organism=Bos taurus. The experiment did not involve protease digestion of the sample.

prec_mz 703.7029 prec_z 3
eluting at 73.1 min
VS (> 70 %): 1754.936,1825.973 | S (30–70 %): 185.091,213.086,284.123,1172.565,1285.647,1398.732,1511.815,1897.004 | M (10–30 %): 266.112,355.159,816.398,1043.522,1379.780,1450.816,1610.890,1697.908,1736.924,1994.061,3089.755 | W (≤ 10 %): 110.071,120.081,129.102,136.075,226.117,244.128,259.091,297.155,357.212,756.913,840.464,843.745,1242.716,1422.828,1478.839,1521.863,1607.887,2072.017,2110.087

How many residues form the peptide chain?
19 residues in total.

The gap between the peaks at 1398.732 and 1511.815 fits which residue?
gap=113.083; residue=leucine or isoleucine (L/I); residue mass=113.084

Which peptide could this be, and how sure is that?
DPAAGSVILLENLRFHVEE (firm)

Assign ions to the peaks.
110.071: Imm-H; 120.081: Imm-F; 185.091: a2; 213.086: b2; 226.117: internal GSV-H2O; 244.128: internal GSV; 259.091: y2-H2O; 266.112: b3-H2O; 284.123: b3; 297.155: internal PAAG; 355.159: b4; 357.212: internal GSVI; 816.398: y6; 1043.522: y8; 1172.565: y9; 1285.647: y10; 1398.732: y11; 1511.815: y12; 1610.890: y13; 1697.908: y14; 1736.924: y15-H2O; 1754.936: y15; 1825.973: y16; 1897.004: y17; 1994.061: y18

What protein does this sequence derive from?
Phosphoglycerate kinase 1 (PGK1, Q3T0P6), residues 110 to 128 (not unique: other genes encoding it, 1).

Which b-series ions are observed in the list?
b2, b3 and b4.

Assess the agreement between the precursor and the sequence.
Theoretical m/z 703.7040; mass error -1.6 ppm.